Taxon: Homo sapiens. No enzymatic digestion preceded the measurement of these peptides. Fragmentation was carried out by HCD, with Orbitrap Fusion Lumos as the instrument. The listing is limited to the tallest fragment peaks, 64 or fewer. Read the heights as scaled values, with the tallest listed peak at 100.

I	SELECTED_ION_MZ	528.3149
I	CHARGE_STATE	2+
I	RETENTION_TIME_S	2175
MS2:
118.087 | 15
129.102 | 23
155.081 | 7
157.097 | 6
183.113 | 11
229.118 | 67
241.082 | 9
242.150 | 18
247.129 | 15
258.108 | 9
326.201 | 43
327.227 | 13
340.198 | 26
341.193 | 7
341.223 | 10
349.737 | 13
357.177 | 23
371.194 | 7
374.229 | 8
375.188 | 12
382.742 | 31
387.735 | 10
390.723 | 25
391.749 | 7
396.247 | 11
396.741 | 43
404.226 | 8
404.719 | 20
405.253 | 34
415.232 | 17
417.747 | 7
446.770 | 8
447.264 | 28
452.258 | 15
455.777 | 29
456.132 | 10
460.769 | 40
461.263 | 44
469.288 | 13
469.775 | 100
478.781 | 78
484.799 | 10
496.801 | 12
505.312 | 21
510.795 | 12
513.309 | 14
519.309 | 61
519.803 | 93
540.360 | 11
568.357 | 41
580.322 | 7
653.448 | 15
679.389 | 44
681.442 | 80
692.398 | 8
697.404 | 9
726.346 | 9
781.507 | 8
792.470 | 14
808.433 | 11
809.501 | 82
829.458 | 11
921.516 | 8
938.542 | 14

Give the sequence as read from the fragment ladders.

Precursor m/z 528.3149, charge 2+, neutral mass 1054.615 Da.

y series from the C-terminal end, starting value H2O + H+ (19.018):
y1 118.087: +99.069 = V
y2 247.129: +129.042 = E
y3 375.188: +128.059 = Q
The gap from the last y ion to the whole peptide (MH+) is 680.43, which corresponds to a gap of unknown composition

From the N-terminus, the b series, with one proton (1.007) as its origin:
b? 341.193: +340.186 = a gap of unknown composition
b? 469.288: +128.095 = K
b? 568.357: +99.069 = V
b? 681.442: +113.085 = L/I
b? 809.501: +128.059 = Q
b? 938.542: +129.041 = E
Last b ion to MH+ minus water: 99.07 = V

That gives <gap 340.186>KVLQEV; these steps do not settle the rest. Any L could be I.

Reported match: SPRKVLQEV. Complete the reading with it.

340.186: SPR, 340.186 by calculation
Total: 1054.613 Da calculated, 1054.615 Da from the precursor.

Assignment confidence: firm, 99%
Peak assignments: 118.087 -> y1, 157.097 -> a2, 229.118 -> y2-18, 242.150 -> internal LQ, 247.129 -> y2, 258.108 -> internal QE, 341.193 -> b3, 341.223 -> b6^2+, 357.177 -> y3-18, 371.194 -> internal LQE, 375.188 -> y3, 396.247 -> b7-18^2+, 396.741 -> b7-17^2+, 405.253 -> b7^2+, 452.258 -> b4-17, 460.769 -> b8-18^2+, 461.263 -> b8-17^2+, 469.288 -> b4, 469.775 -> b8^2+, 484.799 -> y8^2+, 519.309 -> p-18^2+, 519.803 -> p-17^2+, 540.360 -> a5, 568.357 -> b5, 653.448 -> a6, 681.442 -> b6, 781.507 -> a7, 792.470 -> b7-17, 809.501 -> b7, 921.516 -> b8-17, 938.542 -> b8